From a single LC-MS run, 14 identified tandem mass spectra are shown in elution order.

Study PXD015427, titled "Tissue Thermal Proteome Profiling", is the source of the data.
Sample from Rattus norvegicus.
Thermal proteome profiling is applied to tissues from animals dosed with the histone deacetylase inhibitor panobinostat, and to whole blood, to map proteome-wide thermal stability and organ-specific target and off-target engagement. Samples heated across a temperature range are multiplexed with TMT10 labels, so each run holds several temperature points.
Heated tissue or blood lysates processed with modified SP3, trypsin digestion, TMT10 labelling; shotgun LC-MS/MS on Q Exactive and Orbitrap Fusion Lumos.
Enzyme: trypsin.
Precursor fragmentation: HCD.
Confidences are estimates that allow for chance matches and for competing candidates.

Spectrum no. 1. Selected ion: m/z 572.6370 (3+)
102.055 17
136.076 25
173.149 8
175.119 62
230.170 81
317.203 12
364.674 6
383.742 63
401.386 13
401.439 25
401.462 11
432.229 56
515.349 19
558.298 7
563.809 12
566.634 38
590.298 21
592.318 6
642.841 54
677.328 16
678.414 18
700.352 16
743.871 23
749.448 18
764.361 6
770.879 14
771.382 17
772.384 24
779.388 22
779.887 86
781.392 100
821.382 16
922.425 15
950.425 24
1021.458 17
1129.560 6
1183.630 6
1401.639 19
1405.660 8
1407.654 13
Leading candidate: (+229.16)-SDTGSSGEAYK(+229.16)R
Confidence in the match: secure, 99%
Chemical formula: C66[13C]8H120N18[15N]2O26 | Monoisotopic mass: 1714.8892 Da | Matched intensity: 61% | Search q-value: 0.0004 | Precursor neutral mass: 1714.889 Da | Stretches of unproven order: Y10-K11
Annotation:
175.119 y1
383.742 y4 2+
563.809 y8 2+
1183.630 y9
592.318 y9 2+
642.841 y10 2+
700.352 y11 2+
317.203 b1
432.229 b2
590.298 b4
677.328 b5
764.361 b6
821.382 b7
950.425 b8
1021.458 b9
515.349 y2-NH3
678.414 y3-NH3
749.448 y4-NH3
922.425 a8
566.634 precursor-H2O 3+
102.055 E immonium
136.076 Y immonium
230.170 whole tag

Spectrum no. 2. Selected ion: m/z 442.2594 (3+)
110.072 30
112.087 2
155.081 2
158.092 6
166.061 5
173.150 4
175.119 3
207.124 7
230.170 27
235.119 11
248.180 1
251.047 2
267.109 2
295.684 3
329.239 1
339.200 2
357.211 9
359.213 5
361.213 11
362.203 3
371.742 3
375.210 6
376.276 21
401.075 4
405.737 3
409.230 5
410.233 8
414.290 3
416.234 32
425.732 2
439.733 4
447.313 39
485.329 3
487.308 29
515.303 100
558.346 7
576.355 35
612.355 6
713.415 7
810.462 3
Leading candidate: (+229.16)-EGVPHEAK(+229.16)
Confidence in the match: secure, 99%
Chemical formula: C53[13C]8H99N13[15N]2O17 | Monoisotopic mass: 1323.7552 Da | Matched intensity: 84% | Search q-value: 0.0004 | Precursor neutral mass: 1323.756 Da | Stretches of unproven order: none
Annotation:
376.276 y1
447.313 y2
576.355 y3
713.415 y4
357.211 y4 2+
810.462 y5
405.737 y5 2+
359.213 b1
416.234 b2
515.303 b3
612.355 b4
375.210 b5 2+
439.733 b6 2+
558.346 y3-H2O
487.308 a3
207.124 int PH-CO
235.119 int PH
267.109 int HE
110.072 H immonium
230.170 whole tag

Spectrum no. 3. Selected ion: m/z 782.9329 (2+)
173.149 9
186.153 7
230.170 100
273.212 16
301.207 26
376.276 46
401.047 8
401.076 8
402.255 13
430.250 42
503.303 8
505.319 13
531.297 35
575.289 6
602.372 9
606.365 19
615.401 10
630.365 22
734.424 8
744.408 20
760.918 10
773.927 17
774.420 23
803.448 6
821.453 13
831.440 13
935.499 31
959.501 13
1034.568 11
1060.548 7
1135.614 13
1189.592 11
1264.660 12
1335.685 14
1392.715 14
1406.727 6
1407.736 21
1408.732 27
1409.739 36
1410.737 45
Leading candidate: (+229.16)-AETVNSQTEK(+229.16)
Confidence in the match: secure, 99%
Chemical formula: C60[13C]8H115N15[15N]2O24 | Monoisotopic mass: 1563.8510 Da | Matched intensity: 71% | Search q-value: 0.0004 | Precursor neutral mass: 1563.851 Da | Stretches of unproven order: none
Annotation:
376.276 y1
505.319 y2
606.365 y3
734.424 y4
821.453 y5
935.499 y6
1034.568 y7
1135.614 y8
1264.660 y9
301.207 b1
430.250 b2
531.297 b3
630.365 b4
744.408 b5
831.440 b6
959.501 b7
1060.548 b8
1189.592 b9
803.448 y5-H2O
273.212 a1
402.255 a2
503.303 a3
602.372 a4
773.927 precursor-H2O 2+
774.420 precursor-NH3 2+
230.170 whole tag

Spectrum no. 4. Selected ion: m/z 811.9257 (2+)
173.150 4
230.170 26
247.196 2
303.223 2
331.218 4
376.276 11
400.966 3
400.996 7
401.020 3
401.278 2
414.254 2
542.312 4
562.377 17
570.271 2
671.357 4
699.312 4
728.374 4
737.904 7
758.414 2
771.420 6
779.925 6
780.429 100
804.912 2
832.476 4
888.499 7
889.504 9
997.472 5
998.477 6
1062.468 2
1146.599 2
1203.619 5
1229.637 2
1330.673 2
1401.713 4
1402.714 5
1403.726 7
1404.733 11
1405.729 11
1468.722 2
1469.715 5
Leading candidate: (+229.16)-TM(+15.99)QEGPGDSVK(+229.16)
Confidence in the match: probable, 90%
Chemical formula: C62[13C]8H117N15[15N]2O24S | Monoisotopic mass: 1621.8387 Da | Matched intensity: 28% | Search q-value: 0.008 | Precursor neutral mass: 1621.837 Da | Stretches of unproven order: M2-E4, G5-D8, S9-V10
Annotation:
376.276 y1
562.377 y3
888.499 y7
331.218 b1
414.254 b2-CH4SO
542.312 b3-CH4SO
671.357 b4-CH4SO
728.374 b5-CH4SO
303.223 a1
779.925 precursor-CH4SO 2+
230.170 whole tag

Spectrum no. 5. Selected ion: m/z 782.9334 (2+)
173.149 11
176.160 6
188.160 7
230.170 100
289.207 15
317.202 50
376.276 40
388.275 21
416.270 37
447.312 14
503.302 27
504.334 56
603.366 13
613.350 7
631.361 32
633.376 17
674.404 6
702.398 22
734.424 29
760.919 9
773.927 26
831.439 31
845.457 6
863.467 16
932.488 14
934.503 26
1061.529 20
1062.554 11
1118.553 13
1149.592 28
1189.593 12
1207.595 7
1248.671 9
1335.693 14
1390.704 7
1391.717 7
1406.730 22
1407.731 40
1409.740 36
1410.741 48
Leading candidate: (+229.16)-SVSQAETEGAK(+229.16)
Confidence in the match: secure, 99%
Chemical formula: C60[13C]8H115N15[15N]2O24 | Monoisotopic mass: 1563.8510 Da | Matched intensity: 77% | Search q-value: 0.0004 | Precursor neutral mass: 1563.852 Da | Stretches of unproven order: none
Annotation:
376.276 y1
447.312 y2
504.334 y3
633.376 y4
734.424 y5
863.467 y6
934.503 y7
1062.554 y8
1149.592 y9
1248.671 y10
317.202 b1
416.270 b2
503.302 b3
631.361 b4
702.398 b5
831.439 b6
932.488 b7
1061.529 b8
1118.553 b9
1189.593 b10
845.457 y6-H2O
613.350 b4-H2O
289.207 a1
388.275 a2
603.366 a4
674.404 a5
773.927 precursor-H2O 2+
230.170 whole tag

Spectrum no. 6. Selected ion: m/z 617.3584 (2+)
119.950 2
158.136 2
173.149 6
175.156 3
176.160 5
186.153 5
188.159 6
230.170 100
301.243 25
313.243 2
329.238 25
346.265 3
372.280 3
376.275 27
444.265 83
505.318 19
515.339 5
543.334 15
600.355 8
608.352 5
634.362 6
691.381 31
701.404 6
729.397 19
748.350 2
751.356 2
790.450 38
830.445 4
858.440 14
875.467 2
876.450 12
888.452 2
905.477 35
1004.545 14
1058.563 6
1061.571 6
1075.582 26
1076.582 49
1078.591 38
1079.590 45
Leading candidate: (+229.16)-VDVGEEK(+229.16)
Confidence in the match: secure, 99%
Chemical formula: C48[13C]8H94N10[15N]2O18 | Monoisotopic mass: 1232.7018 Da | Matched intensity: 66% | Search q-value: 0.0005 | Precursor neutral mass: 1232.702 Da | Stretches of unproven order: none
Annotation:
376.275 y1
505.318 y2
634.362 y3
691.381 y4
790.450 y5
905.477 y6
329.238 b1
444.265 b2
543.334 b3
600.355 b4
729.397 b5
858.440 b6
888.452 y6-NH3
301.243 a1
515.339 a3
701.404 a5
830.445 a6
608.352 precursor-H2O 2+
230.170 whole tag

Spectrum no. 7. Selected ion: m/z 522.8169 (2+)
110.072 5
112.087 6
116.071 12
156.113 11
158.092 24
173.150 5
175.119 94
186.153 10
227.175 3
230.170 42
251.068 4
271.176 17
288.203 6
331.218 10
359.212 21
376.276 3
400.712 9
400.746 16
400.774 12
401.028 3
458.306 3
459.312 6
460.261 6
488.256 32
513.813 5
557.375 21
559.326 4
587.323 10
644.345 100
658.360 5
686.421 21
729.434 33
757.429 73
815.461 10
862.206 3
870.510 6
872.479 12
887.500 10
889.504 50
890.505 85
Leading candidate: (+229.16)-EEVGLIR
Confidence in the match: secure, 98%
Chemical formula: C43[13C]4H82N11[15N]O14 | Monoisotopic mass: 1043.6178 Da | Matched intensity: 66% | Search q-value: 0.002 | Precursor neutral mass: 1043.619 Da | Stretches of unproven order: none
Annotation:
175.119 y1
288.203 y2
458.306 y4
557.375 y5
686.421 y6
359.212 b1
488.256 b2
587.323 b3
644.345 b4
757.429 b5
870.510 b6
158.092 y1-NH3
271.176 y2-NH3
331.218 a1
460.261 a2
559.326 a3
729.434 a5
513.813 precursor-H2O 2+
227.175 int LI
112.087 R-NH3 immonium
230.170 whole tag

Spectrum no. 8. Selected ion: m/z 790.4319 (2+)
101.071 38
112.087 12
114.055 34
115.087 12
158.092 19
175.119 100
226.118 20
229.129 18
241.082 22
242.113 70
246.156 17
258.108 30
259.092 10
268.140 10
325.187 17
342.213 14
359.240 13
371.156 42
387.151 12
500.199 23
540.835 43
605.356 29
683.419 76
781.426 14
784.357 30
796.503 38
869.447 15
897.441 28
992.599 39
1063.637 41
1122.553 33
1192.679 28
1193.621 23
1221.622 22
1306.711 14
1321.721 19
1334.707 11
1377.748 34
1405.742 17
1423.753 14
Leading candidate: (+42.01)-AQEEAGRLPQVLAR
Confidence in the match: secure, 99%
Chemical formula: C67H114N22O22 | Monoisotopic mass: 1578.8478 Da | Matched intensity: 97% | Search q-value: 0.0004 | Precursor neutral mass: 1578.849 Da | Stretches of unproven order: A5-R7, P9-Q10
Annotation:
175.119 y1
246.156 y2
359.240 y3
683.419 y6
796.503 y7
540.835 y10 2+
605.356 y11 2+
114.055 b1
242.113 b2
371.156 b3
500.199 b4
784.357 b7
897.441 b8
1122.553 b10
1221.622 b11
1334.707 b12
1405.742 b13
158.092 y1-NH3
229.129 y2-NH3
342.213 y3-NH3
992.599 y9-NH3
1063.637 y10-NH3
1192.679 y11-NH3
1321.721 y12-NH3
869.447 a8
1193.621 a11
1306.711 a12
1377.748 a13
781.426 precursor-H2O 2+
226.118 int PQ
241.082 int EE-H2O
258.108 int QE
259.092 int EE
325.187 int PQV
387.151 int QEE
101.071 Q immonium
112.087 R-NH3 immonium

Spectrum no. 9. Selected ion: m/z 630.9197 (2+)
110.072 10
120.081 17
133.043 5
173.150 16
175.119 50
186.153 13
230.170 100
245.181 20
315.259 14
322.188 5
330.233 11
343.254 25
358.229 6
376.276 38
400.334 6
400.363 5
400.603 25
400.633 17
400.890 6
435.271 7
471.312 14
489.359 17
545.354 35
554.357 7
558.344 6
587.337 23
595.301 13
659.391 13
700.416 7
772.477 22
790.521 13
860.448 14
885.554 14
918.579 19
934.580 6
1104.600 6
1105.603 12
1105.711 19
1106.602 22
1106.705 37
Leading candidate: (+229.16)-IQSTLLK(+229.16)
Confidence in the match: probable, 90%
Close rivals: (+229.16)-LQSTLIK(+229.16) (outside chance, 5%)
Leucine and isoleucine cannot be told apart here.
Chemical formula: C52[13C]8H107N11[15N]2O15 | Monoisotopic mass: 1259.8219 Da | Matched intensity: 41% | Precursor neutral mass: 1259.825 Da | Stretches of unproven order: none
Annotation, assuming the first:
376.276 y1
489.359 y2
790.521 y5
918.579 y6
343.254 b1
471.312 b2
558.344 b3
659.391 b4
772.477 b5
885.554 b6
315.259 a1
230.170 whole tag

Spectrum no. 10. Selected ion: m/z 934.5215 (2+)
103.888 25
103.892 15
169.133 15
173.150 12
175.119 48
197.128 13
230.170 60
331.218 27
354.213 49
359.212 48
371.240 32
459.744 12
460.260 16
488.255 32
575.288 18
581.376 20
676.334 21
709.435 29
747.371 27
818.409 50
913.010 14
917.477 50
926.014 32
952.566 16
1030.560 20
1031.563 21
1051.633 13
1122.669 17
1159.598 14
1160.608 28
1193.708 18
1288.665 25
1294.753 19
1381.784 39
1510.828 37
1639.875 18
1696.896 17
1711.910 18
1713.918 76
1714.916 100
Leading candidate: (+229.16)-EESTAAVLEQPIPVR
Confidence in the match: secure, 99%
Chemical formula: C79[13C]4H139N20[15N]O27 | Monoisotopic mass: 1867.0254 Da | Matched intensity: 55% | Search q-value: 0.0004 | Precursor neutral mass: 1867.028 Da | Stretches of unproven order: P11-I12, P13-V14
Annotation:
175.119 y1
371.240 y3
581.376 y5
709.435 y6
359.212 b1
488.255 b2
575.288 b3
676.334 b4
747.371 b5
818.409 b6
917.477 b7
1030.560 b8
1159.598 b9
354.213 y3-NH3
331.218 a1
460.260 a2
926.014 precursor-NH3 2+
169.133 int PV-CO
197.128 int PV
230.170 whole tag
1031.563 b8 isotope

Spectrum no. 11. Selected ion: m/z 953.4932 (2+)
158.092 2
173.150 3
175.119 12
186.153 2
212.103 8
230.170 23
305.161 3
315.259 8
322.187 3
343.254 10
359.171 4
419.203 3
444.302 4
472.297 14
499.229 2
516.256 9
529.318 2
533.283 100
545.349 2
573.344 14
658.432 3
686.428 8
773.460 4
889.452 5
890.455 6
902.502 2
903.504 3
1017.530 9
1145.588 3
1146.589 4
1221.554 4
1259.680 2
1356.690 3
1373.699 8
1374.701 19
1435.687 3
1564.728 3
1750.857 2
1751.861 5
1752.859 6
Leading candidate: (+229.16)-LETISEDQLDPNFR
Confidence in the match: secure, 99%
Chemical formula: C80[13C]4H133N20[15N]O29 | Monoisotopic mass: 1904.9683 Da | Matched intensity: 80% | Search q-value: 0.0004 | Precursor neutral mass: 1904.972 Da | Stretches of unproven order: L9-D10, P11-N12
Annotation:
175.119 y1
322.187 y2
533.283 y4
889.452 y7
343.254 b1
472.297 b2
573.344 b3
686.428 b4
773.460 b5
902.502 b6
1017.530 b7
1145.588 b8
1373.699 b10
158.092 y1-NH3
305.161 y2-NH3
419.203 y3-NH3
516.256 y4-NH3
315.259 a1
444.302 a2
545.349 a3
658.432 a4
212.103 int PN
359.171 int PNF
230.170 whole tag
1146.589 b8 isotope

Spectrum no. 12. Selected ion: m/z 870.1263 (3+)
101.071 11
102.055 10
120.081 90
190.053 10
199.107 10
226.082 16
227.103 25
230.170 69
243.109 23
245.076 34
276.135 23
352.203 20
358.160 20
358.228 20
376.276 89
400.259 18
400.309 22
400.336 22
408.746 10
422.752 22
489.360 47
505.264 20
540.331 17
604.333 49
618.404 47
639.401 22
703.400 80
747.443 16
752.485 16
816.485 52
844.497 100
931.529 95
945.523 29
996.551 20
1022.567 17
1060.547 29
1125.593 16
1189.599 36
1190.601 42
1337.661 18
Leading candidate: (+229.16)-QM(+15.99)VVLEDEFQNVSPEELK(+229.16)
Confidence in the match: secure, 99%
Chemical formula: C109[13C]8H188N24[15N]2O38S | Monoisotopic mass: 2607.3508 Da | Matched intensity: 89% | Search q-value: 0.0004 | Precursor neutral mass: 2607.357 Da | Stretches of unproven order: F9-V12
Annotation:
376.276 y1
489.360 y2
618.404 y3
747.443 y4
844.497 y5
422.752 y5 2+
931.529 y6
358.228 b1
505.264 b2
604.333 b3
703.400 b4
816.485 b5
945.523 b6
1060.547 b7
1189.599 b8
540.331 b3-CH4SO
639.401 b4-CH4SO
752.485 b5-CH4SO
996.551 b7-CH4SO
1125.593 b8-CH4SO
199.107 int PE-CO
227.103 int PE
243.109 int QN
245.076 int ED
276.135 int FQ
358.160 int LED
101.071 Q immonium
102.055 E immonium
120.081 F immonium
230.170 whole tag
1190.601 b8 isotope

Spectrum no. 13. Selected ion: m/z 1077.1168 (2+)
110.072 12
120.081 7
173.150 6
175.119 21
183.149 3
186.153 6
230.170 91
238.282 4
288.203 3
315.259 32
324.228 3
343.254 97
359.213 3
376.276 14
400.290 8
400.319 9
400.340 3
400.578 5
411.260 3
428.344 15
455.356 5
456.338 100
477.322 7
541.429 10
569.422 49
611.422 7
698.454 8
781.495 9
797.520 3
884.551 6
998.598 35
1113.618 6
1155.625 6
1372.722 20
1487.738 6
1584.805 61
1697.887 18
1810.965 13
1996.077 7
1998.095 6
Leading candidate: (+229.16)-LILPDC(+57.02)VDNSVSPIILR
Confidence in the match: secure, 99%
Chemical formula: C93[13C]4H166N23[15N]O28S | Monoisotopic mass: 2152.2129 Da | Matched intensity: 86% | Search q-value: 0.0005 | Precursor neutral mass: 2152.219 Da | Stretches of unproven order: C6-V7, P13-I15
Annotation:
175.119 y1
288.203 y2
611.422 y5
698.454 y6
797.520 y7
884.551 y8
998.598 y9
1113.618 y10
1372.722 y12
1487.738 y13
1584.805 y14
1697.887 y15
1810.965 y16
343.254 b1
456.338 b2
569.422 b3
781.495 b5
1155.625 b8
315.259 a1
428.344 a2
541.429 a3
324.228 int ILP
411.260 int SPII
230.170 whole tag

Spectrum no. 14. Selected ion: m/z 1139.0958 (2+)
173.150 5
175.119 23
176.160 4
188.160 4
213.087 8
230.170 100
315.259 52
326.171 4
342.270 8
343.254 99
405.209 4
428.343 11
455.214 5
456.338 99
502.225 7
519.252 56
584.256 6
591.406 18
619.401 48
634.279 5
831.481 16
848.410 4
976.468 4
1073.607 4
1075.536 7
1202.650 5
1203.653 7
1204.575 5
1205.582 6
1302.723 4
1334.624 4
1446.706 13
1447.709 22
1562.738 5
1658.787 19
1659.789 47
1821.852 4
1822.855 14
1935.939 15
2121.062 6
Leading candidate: (+229.16)-ILYPDLEEVQTLDNTER
Confidence in the match: secure, 99%
Chemical formula: C97[13C]4H162N23[15N]O35 | Monoisotopic mass: 2276.1739 Da | Matched intensity: 85% | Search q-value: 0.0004 | Precursor neutral mass: 2276.177 Da | Stretches of unproven order: P4-D5, L6-E7, T11-L12, T15-E16
Annotation:
175.119 y1
405.209 y3
519.252 y4
634.279 y5
848.410 y7
976.468 y8
1075.536 y9
1204.575 y10
1446.706 y12
1658.787 y14
1821.852 y15
343.254 b1
456.338 b2
619.401 b3
831.481 b5
1073.607 b7
1202.650 b8
502.225 y4-NH3
315.259 a1
428.343 a2
591.406 a3
213.087 int PD
326.171 int PDL
455.214 int PDLE
584.256 int PDLEE
230.170 whole tag
1203.653 b8 isotope
1205.582 y10 isotope
1447.709 y12 isotope